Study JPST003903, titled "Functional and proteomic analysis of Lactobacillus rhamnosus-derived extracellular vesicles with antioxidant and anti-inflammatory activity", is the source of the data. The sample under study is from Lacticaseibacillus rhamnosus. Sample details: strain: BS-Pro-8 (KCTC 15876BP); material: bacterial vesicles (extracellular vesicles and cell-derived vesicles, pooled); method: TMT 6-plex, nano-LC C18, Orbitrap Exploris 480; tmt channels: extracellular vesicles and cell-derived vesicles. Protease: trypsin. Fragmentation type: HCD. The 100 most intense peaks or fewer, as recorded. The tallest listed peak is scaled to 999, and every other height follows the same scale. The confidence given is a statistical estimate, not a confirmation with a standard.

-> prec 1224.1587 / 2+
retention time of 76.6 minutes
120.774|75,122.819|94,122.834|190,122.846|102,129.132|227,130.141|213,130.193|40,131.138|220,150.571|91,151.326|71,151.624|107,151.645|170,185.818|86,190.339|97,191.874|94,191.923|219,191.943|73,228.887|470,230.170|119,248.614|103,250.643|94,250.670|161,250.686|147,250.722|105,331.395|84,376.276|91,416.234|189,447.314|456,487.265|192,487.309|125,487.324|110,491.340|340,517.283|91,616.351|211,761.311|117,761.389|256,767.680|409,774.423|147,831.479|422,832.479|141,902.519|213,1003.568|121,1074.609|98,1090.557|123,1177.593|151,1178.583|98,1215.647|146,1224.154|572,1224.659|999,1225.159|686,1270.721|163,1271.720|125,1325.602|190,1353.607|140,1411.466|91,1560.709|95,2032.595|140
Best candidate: (tmt)-ADTVSATSQSPVATAPTADAK(tmt) (very high)
PTMs: a TMT 6/10/11-plex tag on the N-terminus and a TMT 6/10/11-plex tag on K21
Monoisotopic mass: 2446.2957 Da
Error: +2.9 ppm
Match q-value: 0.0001
Observed mass: 2446.303 Da
Order not shown by the fragments: A1-D2, S5-A6, T7-Q9, P11-V12, P16-D19
Peaks accounted for: y1+ = 376.276, y2+ = 447.314, y6+ = 831.479, y7+ = 902.519, y8+ = 1003.568, y9+ = 1074.609, y11+ = 1270.721, b2+ = 416.234, b3+ = 517.283, b4+ = 616.351, b6+ = 774.423, b9+ = 1090.557, b10+ = 1177.593, precursor-NH3++ = 1215.647, precursor++ = 1224.154, tag ion = 230.170, reporter = 129.132, reporter = 130.141, reporter = 131.138, y6+ M+1 = 832.479, precursor++ M+1 = 1224.659, precursor++ M+2 = 1225.159, y11+ M+1 = 1271.720